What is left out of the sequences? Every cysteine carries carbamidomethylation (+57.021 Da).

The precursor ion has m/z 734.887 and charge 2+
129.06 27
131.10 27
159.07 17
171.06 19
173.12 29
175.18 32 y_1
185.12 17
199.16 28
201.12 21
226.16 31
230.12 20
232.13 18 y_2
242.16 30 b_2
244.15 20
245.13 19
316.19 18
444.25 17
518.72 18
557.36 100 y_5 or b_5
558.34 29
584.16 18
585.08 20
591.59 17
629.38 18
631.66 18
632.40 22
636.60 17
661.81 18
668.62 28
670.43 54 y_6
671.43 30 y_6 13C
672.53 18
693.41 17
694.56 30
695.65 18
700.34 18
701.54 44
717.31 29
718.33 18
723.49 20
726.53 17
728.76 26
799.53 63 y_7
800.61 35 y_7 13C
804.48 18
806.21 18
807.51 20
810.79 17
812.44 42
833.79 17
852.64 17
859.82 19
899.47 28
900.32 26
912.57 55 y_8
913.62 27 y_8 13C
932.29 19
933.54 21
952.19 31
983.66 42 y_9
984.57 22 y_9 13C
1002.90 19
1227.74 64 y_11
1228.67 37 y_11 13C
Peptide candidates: {"LQDEALEIPVEGR": "high"}
PTMs: none; Molecular formula: C63H105N17O23; Theoretical neutral mass: 1467.7569 Da; Matched intensity: 36%; Bond coverage: 7 of 12; Taxon: Toxoplasma gondii; Neutral mass: 1467.759 Da; Residues whose order the peaks leave open: L1-Q2, D3-E4, I8-E11

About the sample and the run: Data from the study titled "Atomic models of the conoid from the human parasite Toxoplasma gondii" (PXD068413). Organism: Toxoplasma gondii. Enzyme used for proteolysis: trypsin. Instrument: Orbitrap Eclipse. MS2 resolution: low (0.5 m/z tolerance).